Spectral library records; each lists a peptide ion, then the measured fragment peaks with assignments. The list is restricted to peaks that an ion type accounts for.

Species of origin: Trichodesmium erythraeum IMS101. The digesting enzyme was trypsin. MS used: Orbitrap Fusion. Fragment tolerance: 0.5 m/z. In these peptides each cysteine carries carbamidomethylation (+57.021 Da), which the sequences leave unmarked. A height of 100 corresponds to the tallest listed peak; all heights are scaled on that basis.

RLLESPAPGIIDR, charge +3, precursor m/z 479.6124
* 670.43 -> 100 = y6;
* 599.47 -> 98 = b5;
* 573.47 -> 82 = y5;
* 581.43 -> 60 = b5-H2O;
* 671.38 -> 43 = y6 13C;
* 767.42 -> 39 = b7;
* 600.38 -> 37 = b5 13C;
* 335.95 -> 36 = y6++;
* 175.43 -> 32 = y1;
* 512.49 -> 27 = b4;
* 582.41 -> 24 = b5-H2O 13C;
* 768.37 -> 22 = b7 13C;
* 403.43 -> 17 = y3;
* 571.54 -> 17 = a5;
* 516.48 -> 17 = y4;
* 513.48 -> 9 = b4 13C;
* 383.51 -> 8 = b3;
* 696.42 -> 6 = b6;
* 517.44 -> 5 = y4 13C;
* 290.41 -> 4 = y2;
* 404.41 -> 3 = y3 13C;
* 495.45 -> 3 = b4-NH3;
* 697.46 -> 3 = b6 13C;
* 270.45 -> 3 = b2;
* 355.47 -> 2 = a3;
* 384.53 -> 2 = b3 13C
Probability: 0.99

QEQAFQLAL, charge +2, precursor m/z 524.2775
* 457.20 -> 100 = b4;
* 604.27 -> 79 = b5;
* 732.28 -> 72 = b6;
* 440.14 -> 71 = b4-NH3;
* 203.18 -> 65 = y2;
* 714.26 -> 60 = b6-H2O;
* 369.17 -> 57 = b3-NH3;
* 132.14 -> 40 = y1;
* 587.22 -> 40 = b5-NH3;
* 586.22 -> 33 = b5-H2O;
* 439.17 -> 29 = b4-H2O;
* 733.26 -> 28 = b6 13C;
* 386.16 -> 27 = b3;
* 458.16 -> 26 = b4 13C;
* 258.11 -> 23 = b2;
* 368.12 -> 19 = b3-H2O;
* 185.10 -> 17 = y2-H2O;
* 241.12 -> 15 = b2-NH3;
* 370.13 -> 14 = b3-NH3 13C;
* 240.05 -> 14 = b2-H2O;
* 588.24 -> 13 = b5-NH3 13C;
* 429.19 -> 7 = a4
Probability: 0.99

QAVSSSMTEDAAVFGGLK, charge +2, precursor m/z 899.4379
* 521.28 -> 100 = y5;
* 1107.49 -> 55 = y11;
* 877.39 -> 41 = y9;
* 890.36 -> 36 = p-H2O++;
* 620.35 -> 36 = y6;
* 200.13 -> 35 = b2;
* 299.16 -> 32 = b3;
* 762.40 -> 30 = y8;
* 374.20 -> 27 = y4;
* 1108.53 -> 26 = y11 13C;
* 369.12 -> 26 = b4-NH3;
* 282.09 -> 24 = b3-NH3;
* 1006.37 -> 24 = y10;
* 691.33 -> 23 = y7 or b7;
* 1238.56 -> 23 = y12;
* 172.05 -> 22 = a2;
* 1325.58 -> 20 = y13;
* 522.31 -> 19 = y5 13C;
* 281.13 -> 18 = b3-H2O;
* 1018.40 -> 15 = b10-H2O;
* 1500.59 -> 15 = y15 13C;
* 182.10 -> 14 = b2-H2O;
* 763.38 -> 13 = y8 13C;
* 1239.53 -> 13 = y12 13C;
* 542.16 -> 13 = b6-H2O;
* 1499.60 -> 13 = y15;
* 147.11 -> 12 = y1;
* 1007.42 -> 11 = y10 13C;
* 317.17 -> 11 = y3;
* 1412.57 -> 11 = y14;
* 1598.67 -> 10 = y16;
* 621.28 -> 10 = y6 13C;
* 445.21 -> 9 = a5;
* 129.14 -> 9 = y1-H2O;
* 775.31 -> 9 = b8-NH3;
* 1394.59 -> 9 = y14-H2O;
* 673.27 -> 8 = b7-H2O;
* 602.18 -> 7 = y6-H2O
Probability: 0.99